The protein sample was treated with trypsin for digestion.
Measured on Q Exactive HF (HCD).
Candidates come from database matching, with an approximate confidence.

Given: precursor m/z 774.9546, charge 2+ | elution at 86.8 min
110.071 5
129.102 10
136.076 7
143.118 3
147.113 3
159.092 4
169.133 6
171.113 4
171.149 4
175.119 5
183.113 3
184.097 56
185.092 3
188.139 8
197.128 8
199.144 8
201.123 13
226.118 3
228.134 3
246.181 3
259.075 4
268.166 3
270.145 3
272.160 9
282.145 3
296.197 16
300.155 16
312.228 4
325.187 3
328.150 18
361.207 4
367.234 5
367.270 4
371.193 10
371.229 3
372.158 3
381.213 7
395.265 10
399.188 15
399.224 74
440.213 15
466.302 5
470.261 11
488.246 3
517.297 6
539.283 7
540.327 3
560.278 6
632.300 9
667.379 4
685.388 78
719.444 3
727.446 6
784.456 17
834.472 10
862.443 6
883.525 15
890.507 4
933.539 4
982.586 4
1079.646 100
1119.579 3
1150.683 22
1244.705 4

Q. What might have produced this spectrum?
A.
- VAK(+100.02)APVVVPAGVDVK [90%]

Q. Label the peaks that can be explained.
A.
mz,ion
147.113,y1
246.181,y2
361.207,y3
517.297,y5
685.388,y7
784.456,y8
883.525,y9
982.586,y10
1079.646,y11
540.327,y11(2+)
1150.683,y12
171.113,b2
399.224,b3
470.261,b4
129.102,y1-H2O
667.379,y7-H2O
381.213,b3-H2O
143.118,a2
371.229,a3
169.133,PV-CO internal
171.149,VV-CO internal
197.128,PV internal
199.144,VV internal
226.118,PAG internal
228.134,AGV internal
268.166,APV internal
272.160,AK(+100.02)-CO internal
296.197,PVV internal
300.155,AK(+100.02) internal
325.187,VPAG internal
367.234,APVV internal
371.193,AK(+100.02)A internal
395.265,PVVV internal
440.213,PAGVD internal
539.283,PAGVDV internal